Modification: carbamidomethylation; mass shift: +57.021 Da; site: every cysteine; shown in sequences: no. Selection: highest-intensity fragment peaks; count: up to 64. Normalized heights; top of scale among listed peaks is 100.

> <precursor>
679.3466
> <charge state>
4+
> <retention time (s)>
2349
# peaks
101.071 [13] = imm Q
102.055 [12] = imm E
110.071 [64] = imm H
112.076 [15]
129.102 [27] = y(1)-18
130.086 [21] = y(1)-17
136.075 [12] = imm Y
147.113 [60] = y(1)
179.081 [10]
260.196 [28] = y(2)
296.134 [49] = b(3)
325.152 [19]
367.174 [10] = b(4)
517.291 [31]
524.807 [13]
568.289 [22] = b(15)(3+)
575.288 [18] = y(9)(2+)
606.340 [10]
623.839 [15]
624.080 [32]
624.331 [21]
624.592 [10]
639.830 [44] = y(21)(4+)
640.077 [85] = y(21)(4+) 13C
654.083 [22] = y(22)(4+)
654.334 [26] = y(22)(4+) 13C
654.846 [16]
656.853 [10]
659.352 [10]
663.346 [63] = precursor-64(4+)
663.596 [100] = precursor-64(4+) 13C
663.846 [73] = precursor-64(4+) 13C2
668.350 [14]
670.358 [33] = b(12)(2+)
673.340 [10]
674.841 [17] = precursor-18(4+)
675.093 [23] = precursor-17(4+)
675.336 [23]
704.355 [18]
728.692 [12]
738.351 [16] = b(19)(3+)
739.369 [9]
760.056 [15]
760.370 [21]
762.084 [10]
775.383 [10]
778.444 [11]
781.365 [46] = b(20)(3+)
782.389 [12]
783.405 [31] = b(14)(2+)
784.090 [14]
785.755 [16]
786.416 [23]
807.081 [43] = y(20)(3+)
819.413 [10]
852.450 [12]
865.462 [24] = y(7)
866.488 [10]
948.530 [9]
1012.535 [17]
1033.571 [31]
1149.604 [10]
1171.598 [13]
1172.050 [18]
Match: TGHAEVVRVVYQPEHM(+15.99)SFEELLK - high, 99%
Chemical formula: C121H188N32O37S; Mass error: +1.4 ppm; Backbone bonds with an ion: 12 of 22; Protein: Mitochondrial peptide methionine sulfoxide reductase (MSRA, Q9UJ68); Residues: 113-135; Taxon: Homo sapiens; Measured neutral mass: 2713.357 Da; Order not fixed by the main ion series: E5-Q12, P13-E14, S17-E19

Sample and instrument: The sample was sourced from Homo sapiens. Enzymatic digestion was performed using trypsin. The peptide ions were fragmented by HCD.